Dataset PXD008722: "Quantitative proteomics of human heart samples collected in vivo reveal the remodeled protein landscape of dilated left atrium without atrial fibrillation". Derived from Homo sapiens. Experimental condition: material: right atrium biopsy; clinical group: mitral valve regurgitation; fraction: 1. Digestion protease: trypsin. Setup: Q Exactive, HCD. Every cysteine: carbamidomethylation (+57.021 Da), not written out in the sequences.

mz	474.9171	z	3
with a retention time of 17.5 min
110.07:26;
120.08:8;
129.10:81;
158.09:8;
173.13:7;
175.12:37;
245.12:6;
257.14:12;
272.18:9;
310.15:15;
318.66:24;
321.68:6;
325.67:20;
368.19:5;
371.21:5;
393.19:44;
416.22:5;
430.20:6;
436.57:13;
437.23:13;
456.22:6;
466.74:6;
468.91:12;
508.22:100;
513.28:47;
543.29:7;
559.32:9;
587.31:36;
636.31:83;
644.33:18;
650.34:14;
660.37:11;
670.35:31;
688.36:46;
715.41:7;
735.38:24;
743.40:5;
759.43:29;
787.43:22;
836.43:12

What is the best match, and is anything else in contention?
DRTTLTVKDSMR, 0.99

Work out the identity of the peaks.
158.09: y1-NH3; 175.12: y1; 310.15: y5-NH3(2+); 318.66: y5(2+); 368.19: y6(2+); 393.19: y3; 436.57: y11(3+); 456.22: b4-H2O; 468.91: parent-H2O(3+); 508.22: y4; 559.32: a5; 587.31: b5; 636.31: y5; 660.37: a6; 670.35: b6-H2O; 688.36: b6; 735.38: y6; 759.43: a7; 787.43: b7; 836.43: y7